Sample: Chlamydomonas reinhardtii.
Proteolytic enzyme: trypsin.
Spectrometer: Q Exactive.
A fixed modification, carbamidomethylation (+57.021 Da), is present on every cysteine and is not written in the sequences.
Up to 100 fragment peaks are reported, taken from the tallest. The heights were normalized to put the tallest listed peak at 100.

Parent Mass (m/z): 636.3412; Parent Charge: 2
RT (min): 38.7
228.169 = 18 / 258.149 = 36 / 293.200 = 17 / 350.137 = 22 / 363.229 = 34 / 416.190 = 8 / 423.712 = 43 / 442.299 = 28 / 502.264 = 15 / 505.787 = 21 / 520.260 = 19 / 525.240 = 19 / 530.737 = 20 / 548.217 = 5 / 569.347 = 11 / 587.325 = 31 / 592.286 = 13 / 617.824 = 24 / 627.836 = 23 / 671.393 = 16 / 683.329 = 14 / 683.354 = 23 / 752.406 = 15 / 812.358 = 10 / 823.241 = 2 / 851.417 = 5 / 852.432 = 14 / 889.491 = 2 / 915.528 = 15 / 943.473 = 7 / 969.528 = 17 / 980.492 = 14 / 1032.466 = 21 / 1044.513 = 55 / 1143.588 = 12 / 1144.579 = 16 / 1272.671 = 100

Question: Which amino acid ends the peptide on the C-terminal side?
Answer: Lysine, K.

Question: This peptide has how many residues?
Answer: The peptide is 10 residues long.

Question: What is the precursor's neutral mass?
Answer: Subtract 1.00728 from the m/z and multiply the result by 2: 1270.668 Da.

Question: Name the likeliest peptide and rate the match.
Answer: KVTIM[Oxidation]YPFEK
Match confidence: 99%

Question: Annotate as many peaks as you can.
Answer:
683.329: y5
943.473: y7
1044.513: y8
1143.588: y9
228.169: b2
442.299: b4
752.406: b6
258.149: y2-18
502.264: y4-18
812.358: y6-18
627.836: parent-17(2+)
525.240: int(TIM[Oxidation]Y)

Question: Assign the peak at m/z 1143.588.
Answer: The signal at m/z 1143.588 corresponds to y9, namely the last 9 residues (VTIMYPFEK), charge 1+.

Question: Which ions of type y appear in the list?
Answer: y5, y7, y8 and y9.